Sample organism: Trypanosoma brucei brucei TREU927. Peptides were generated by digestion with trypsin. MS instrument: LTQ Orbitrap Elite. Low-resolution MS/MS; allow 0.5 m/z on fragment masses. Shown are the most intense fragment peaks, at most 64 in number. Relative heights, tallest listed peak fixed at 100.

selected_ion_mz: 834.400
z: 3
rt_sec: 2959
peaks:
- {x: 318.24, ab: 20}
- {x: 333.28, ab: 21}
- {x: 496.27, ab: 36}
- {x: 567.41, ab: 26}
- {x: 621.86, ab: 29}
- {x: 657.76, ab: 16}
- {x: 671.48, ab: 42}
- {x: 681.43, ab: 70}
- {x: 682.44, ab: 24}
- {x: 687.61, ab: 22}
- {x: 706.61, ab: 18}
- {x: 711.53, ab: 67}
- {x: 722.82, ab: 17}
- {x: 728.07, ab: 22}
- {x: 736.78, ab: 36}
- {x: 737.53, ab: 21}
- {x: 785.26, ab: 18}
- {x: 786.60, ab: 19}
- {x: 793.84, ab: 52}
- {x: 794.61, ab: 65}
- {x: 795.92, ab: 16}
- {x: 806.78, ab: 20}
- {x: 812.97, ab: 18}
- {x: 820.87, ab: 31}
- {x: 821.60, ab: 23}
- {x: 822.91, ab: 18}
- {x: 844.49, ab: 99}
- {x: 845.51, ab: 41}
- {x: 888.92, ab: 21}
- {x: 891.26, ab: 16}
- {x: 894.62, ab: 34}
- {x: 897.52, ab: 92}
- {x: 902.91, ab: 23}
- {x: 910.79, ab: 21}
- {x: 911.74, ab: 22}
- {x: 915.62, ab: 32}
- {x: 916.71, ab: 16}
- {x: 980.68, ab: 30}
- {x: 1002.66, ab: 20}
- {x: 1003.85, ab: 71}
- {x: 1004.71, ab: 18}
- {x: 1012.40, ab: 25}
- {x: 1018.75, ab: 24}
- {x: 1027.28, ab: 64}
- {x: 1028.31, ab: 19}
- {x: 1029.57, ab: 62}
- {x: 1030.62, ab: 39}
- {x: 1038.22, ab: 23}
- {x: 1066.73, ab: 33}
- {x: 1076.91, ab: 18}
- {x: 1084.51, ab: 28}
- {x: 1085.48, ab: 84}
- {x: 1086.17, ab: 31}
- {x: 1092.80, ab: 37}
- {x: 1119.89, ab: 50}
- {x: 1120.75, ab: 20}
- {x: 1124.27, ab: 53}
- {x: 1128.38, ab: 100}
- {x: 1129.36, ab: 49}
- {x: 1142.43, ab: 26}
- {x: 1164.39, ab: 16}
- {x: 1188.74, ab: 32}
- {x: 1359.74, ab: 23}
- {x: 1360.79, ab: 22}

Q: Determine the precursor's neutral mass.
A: M = (m/z − 1.00728) × 3 = 2500.178 Da.

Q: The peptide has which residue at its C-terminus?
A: R, arginine.

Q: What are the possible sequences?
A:
#1 VFAMGSQSDHISVLNAYNAYSAR (prob. 0.99)

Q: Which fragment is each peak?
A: b3 = 318.24 | y3 = 333.28 | y4 = 496.27 | y5 = 567.41 | y6 = 681.43 | y6 isotope = 682.44 | b14-H2O 2+ = 728.07 | b14 2+ = 736.78 | b15 2+ = 793.84 | y7 = 844.49 | y7 isotope = 845.51 | y16 2+ = 891.26 | y8 = 915.62 | y8 isotope = 916.71 | b19 2+ = 1003.85 | y19 2+ = 1027.28 | y9 = 1029.57 | y9 isotope = 1030.62 | b20 2+ = 1085.48 | y20 2+ = 1092.80 | y21 2+ = 1128.38 | b22 2+ = 1164.39 | b13 = 1359.74 | b13 isotope = 1360.79